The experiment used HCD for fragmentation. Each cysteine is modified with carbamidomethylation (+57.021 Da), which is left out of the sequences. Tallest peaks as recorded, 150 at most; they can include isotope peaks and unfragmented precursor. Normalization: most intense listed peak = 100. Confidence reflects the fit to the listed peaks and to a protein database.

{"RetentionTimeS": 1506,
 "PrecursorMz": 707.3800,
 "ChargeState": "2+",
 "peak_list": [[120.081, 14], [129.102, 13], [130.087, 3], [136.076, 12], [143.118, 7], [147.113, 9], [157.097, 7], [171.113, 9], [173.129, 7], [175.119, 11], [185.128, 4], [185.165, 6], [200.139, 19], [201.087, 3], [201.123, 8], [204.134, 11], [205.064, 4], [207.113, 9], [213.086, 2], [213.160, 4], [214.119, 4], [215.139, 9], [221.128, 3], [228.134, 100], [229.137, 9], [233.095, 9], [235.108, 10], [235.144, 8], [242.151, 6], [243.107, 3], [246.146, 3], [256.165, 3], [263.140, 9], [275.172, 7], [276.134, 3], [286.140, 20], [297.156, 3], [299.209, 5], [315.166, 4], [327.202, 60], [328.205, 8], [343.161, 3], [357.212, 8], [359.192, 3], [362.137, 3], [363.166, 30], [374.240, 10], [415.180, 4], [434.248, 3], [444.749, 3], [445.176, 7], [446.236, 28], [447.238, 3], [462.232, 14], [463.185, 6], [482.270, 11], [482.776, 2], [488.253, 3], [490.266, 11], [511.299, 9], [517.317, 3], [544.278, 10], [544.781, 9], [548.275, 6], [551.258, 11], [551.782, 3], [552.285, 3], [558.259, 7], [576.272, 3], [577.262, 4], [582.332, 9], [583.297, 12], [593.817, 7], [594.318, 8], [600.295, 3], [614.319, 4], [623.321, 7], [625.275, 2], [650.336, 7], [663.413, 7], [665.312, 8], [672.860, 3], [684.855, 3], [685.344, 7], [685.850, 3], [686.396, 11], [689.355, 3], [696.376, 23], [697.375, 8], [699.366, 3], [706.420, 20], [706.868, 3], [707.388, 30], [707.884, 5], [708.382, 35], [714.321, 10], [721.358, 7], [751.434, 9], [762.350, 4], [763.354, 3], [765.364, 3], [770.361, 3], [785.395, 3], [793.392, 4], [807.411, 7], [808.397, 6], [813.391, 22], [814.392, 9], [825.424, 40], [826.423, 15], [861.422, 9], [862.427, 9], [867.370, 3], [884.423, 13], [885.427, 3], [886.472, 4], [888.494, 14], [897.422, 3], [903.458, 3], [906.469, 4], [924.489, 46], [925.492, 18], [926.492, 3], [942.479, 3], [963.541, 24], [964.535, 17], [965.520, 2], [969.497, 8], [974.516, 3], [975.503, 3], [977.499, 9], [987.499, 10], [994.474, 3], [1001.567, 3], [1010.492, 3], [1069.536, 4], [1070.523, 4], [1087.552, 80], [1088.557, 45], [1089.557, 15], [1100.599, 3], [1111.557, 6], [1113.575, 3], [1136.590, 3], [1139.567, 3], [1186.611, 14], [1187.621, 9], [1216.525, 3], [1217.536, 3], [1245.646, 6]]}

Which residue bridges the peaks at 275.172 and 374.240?
Between the peaks lies a gap of 99.068, matching valine (V), for which the residue mass is 99.068.

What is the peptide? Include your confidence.
[+43.0058]-ALVYVENAHVAGK
Estimated probability: 0.99

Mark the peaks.
129.102 y1-H2O
130.087 y1-NH3
136.076 imm. Y
143.118 int. VA-CO
147.113 y1
171.113 int. VA
185.165 int. LV-CO
200.139 a2
204.134 y2
213.160 int. LV
228.134 b2
229.137 b2 isotope
235.144 int. VY-CO
263.140 int. VY
275.172 y3
299.209 a3
327.202 b3
328.205 b3 isotope
343.161 int. VEN
357.212 y4-NH3
374.240 y4
490.266 b4
511.299 y5
544.278 y10++
544.781 y10++ isotope
582.332 y6
593.817 y11++
594.318 y11++ isotope
696.376 y7
697.375 y7 isotope
807.411 y8-H2O
808.397 y8-NH3
825.424 y8
826.423 y8 isotope
903.458 b8
924.489 y9
925.492 y9 isotope
926.492 y9 2nd isotope
1069.536 y10-H2O
1070.523 y10-NH3
1087.552 y10
1088.557 y10 isotope
1089.557 y10 2nd isotope

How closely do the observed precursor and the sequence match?
The m/z should be 707.3779 in theory, so the error is +3.0 ppm.

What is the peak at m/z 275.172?
The ion y3 accounts for m/z 275.172: the last 3 residues (AGK), charge 1+.

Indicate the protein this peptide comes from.
Cytoskeleton-associated protein 5 (CKAP5, Q14008), residues 72 to 84.